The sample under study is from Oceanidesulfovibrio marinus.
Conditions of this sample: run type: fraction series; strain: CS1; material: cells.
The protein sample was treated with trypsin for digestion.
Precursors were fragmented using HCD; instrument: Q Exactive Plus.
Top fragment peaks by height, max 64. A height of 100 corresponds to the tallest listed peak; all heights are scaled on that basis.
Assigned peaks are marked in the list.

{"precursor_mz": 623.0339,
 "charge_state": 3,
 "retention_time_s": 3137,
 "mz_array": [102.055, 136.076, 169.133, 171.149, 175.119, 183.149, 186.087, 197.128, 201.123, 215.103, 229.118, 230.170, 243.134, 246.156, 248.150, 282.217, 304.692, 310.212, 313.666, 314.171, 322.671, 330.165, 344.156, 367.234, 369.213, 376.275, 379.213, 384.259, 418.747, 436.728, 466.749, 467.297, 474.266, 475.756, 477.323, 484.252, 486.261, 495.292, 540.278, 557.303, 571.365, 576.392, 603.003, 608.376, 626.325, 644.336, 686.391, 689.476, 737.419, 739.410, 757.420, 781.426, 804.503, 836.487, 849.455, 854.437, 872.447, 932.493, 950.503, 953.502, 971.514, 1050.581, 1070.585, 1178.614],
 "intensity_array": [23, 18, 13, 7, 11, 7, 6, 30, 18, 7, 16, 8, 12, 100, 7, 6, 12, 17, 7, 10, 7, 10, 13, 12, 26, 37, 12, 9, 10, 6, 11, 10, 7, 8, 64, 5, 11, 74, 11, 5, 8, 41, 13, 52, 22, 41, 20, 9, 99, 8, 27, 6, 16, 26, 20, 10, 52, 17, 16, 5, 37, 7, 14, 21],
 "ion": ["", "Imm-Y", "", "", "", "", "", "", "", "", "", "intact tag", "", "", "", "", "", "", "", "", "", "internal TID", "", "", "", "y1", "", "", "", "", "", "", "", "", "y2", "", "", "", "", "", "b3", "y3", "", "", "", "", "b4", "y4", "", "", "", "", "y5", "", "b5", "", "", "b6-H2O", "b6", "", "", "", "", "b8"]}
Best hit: (tmt)-IIDDYTIDIVTK(tmt) 0.99
Molecular formula: C80[13C]8H145N15[15N]2O26; Protein match: ABC transporter substrate-binding protein (DQK91_19555, A0A6P1ZEQ2)